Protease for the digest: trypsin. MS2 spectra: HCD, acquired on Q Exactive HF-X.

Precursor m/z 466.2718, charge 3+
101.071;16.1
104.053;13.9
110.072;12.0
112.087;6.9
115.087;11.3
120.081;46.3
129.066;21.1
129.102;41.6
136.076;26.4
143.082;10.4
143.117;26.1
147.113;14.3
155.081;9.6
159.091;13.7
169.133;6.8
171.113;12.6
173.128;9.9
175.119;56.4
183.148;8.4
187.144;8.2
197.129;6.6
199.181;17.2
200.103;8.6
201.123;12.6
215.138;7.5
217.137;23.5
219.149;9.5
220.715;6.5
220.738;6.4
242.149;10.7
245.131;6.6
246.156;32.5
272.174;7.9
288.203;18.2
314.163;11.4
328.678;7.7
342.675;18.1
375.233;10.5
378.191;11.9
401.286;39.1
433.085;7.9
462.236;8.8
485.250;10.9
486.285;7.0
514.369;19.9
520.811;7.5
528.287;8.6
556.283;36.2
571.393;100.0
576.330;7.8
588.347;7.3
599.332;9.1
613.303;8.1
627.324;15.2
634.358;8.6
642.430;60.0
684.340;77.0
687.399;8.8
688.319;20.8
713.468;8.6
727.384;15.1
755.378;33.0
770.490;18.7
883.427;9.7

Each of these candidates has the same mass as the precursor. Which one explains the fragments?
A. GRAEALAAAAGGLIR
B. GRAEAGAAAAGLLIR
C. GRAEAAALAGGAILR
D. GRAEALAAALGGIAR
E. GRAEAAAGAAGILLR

E fits best.

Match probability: 99%
Assigned peaks: 175.119 (y1), 288.203 (y2), 401.286 (y3), 514.369 (y4), 571.393 (y5), 642.430 (y6), 713.468 (y7), 770.490 (y8), 485.250 (b5), 556.283 (b6), 627.324 (b7), 314.163 (b7 2+), 684.340 (b8), 342.675 (b8 2+), 755.378 (b9), 378.191 (b9 2+), 883.427 (b11), 528.287 (a6), 727.384 (a9), 101.071 (internal AG-CO), 115.087 (internal AA-CO), 129.066 (internal AG), 143.082 (internal AA), 143.117 (internal GI-CO), 171.113 (internal GI), 200.103 (internal AAG), 242.149 (internal AGI), 112.087 (imm(R-NH3))